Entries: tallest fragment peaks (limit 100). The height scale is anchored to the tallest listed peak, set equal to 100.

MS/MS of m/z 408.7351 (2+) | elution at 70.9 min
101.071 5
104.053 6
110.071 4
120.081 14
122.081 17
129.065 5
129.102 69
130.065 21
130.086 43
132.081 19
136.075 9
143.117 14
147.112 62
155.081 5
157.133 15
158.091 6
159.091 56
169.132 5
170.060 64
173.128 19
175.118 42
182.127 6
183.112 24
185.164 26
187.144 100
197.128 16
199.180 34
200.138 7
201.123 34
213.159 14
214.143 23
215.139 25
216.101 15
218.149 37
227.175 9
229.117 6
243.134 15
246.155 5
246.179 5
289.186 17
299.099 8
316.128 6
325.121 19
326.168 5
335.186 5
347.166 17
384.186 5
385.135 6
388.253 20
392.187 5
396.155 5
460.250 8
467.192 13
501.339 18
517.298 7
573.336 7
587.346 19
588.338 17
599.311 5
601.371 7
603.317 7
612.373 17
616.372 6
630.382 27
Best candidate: WEIVAAK [99%]
Modifications: none
Chemical formula: C39H61N9O10
Calculated mass: 815.4541 Da
Matched intensity: 36%
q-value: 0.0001
From protein: Cytochrome b561, putative (VC_A0538, Q9KM51)
Position in protein: 82-88
Neutral mass: 815.456 Da
Order not shown by the fragments: none
Marked peaks:
129.10 y1-H2O
130.09 y1-NH3
147.11 y1
159.09 imm. W
200.14 y2-H2O
201.12 y2-NH3
218.15 y2
289.19 y3
316.13 b2
388.25 y4
501.34 y5
599.31 b5
612.37 y6-H2O
630.38 y6

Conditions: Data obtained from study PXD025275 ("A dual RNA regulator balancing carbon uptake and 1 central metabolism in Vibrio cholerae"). The specimen is from Vibrio cholerae O1 biovar El Tor str. N16961. Sample conditions: material: cell lysate immunoprecipitate; genotype: wild type with empty vector control; treatment: anti-FLAG pull-down; medium: LB; time: mid-log phase. Proteolysis: trypsin. The fragmentation method was HCD, and the measurements were made on Q Exactive Plus.